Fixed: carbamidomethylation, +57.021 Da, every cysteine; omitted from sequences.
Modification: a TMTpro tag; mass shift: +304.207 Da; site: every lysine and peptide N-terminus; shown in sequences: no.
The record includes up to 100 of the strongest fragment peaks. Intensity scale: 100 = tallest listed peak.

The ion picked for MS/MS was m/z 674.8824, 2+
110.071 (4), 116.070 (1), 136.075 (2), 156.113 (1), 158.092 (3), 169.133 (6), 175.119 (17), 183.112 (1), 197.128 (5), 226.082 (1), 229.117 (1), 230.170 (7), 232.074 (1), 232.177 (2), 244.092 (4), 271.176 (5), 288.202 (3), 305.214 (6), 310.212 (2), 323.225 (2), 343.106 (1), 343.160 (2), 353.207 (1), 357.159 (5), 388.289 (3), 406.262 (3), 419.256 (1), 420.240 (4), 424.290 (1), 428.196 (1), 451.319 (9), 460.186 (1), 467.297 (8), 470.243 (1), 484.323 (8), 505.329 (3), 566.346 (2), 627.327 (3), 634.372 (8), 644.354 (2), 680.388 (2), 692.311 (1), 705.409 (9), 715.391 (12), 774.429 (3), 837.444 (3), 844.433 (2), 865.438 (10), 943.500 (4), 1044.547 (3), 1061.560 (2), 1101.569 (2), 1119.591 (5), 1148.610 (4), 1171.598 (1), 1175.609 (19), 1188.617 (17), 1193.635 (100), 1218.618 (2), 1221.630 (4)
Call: TVEACPVIR - very strong
Calculated monoisotopic mass: 1347.7505 Da
Share of listed intensity explained: 35%
Source protein: Cation-independent mannose-6-phosphate receptor (Igf2r, Q07113)
Location: 1206-1214
Organism: Mus musculus
Marked peaks:
m/z 158.092: y1-NH3
m/z 175.119: y1
m/z 271.176: y2-NH3
m/z 288.202: y2
m/z 305.214: whole tag
m/z 310.212: int PVI
m/z 357.159: int CPV
m/z 406.262: b1
m/z 428.196: int ACPV
m/z 460.186: int VEAC
m/z 467.297: y4-NH3
m/z 470.243: int CPVI
m/z 484.323: y4
m/z 505.329: b2
m/z 627.327: y5-NH3
m/z 634.372: b3
m/z 644.354: y5
m/z 705.409: b4
m/z 715.391: y6
m/z 837.444: a5
m/z 844.433: y7
m/z 865.438: b5
m/z 943.500: y8
m/z 1061.560: b7

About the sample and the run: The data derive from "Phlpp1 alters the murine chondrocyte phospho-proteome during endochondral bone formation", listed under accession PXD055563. This sample is of Mus musculus origin. Sample details: material: chondrocytes; extract: total protein (unenriched); fraction: 10. The protein sample was treated with trypsin for digestion. Spectrometer: Orbitrap Fusion Lumos.